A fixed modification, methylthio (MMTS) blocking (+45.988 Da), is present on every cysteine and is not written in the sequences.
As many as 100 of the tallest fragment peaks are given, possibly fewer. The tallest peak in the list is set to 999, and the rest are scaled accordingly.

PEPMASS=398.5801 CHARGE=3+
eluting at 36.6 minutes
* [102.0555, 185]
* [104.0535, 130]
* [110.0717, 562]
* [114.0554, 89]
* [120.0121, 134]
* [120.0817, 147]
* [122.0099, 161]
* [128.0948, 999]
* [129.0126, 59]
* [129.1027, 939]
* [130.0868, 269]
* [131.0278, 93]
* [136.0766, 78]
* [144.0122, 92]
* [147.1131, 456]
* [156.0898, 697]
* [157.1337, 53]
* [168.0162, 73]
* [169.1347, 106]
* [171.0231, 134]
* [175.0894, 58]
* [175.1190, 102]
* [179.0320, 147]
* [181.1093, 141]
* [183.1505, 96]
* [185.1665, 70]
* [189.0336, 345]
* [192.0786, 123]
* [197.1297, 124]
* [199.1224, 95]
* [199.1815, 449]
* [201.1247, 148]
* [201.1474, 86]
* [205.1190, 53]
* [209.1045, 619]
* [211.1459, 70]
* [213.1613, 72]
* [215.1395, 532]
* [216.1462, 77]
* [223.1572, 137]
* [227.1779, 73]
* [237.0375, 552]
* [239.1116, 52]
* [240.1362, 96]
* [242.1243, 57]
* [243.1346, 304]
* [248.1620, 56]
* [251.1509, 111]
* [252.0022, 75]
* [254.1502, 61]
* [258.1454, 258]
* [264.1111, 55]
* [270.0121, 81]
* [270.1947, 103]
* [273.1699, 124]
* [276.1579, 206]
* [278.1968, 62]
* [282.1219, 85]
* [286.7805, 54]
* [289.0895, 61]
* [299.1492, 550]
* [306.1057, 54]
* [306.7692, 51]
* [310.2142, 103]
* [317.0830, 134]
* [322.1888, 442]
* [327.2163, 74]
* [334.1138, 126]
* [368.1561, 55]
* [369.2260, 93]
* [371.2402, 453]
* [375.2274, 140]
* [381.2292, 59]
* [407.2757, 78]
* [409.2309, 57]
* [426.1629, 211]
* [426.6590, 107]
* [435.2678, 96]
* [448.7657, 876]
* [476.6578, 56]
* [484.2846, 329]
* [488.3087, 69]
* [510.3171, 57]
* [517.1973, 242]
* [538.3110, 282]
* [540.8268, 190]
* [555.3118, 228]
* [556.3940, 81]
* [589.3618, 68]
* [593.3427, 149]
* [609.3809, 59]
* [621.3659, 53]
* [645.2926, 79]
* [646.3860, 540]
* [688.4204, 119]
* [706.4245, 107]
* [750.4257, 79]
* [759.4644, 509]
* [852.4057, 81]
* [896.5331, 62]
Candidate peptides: {"LLAHIGTLVEK": "99%"}
PTMs: none; Explained intensity: 38%; Neutral mass: 1192.718 Da
Peak assignments:
102.0555: imm. E
110.0717: imm. H
129.1027: y1-H2O+
130.0868: y1-NH3+
147.1131: y1+
199.1815: a2+
227.1779: b2+
258.1454: y2-H2O+
276.1579: y2+
322.1888: int(LAH)
375.2274: y3+
407.2757: a4+
435.2678: b4+
448.7657: y8++
484.2846: y9++
488.3087: y4+
540.8268: y10++
589.3618: y5+
646.3860: y6+
688.4204: b7-H2O+
706.4245: b7+
759.4644: y7+
896.5331: y8+

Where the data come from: The sample derives from Saccharomyces cerevisiae. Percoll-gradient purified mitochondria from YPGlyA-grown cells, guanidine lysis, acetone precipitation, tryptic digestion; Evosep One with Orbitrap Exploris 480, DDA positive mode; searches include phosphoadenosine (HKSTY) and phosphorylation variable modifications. The proteins underwent trypsin digestion.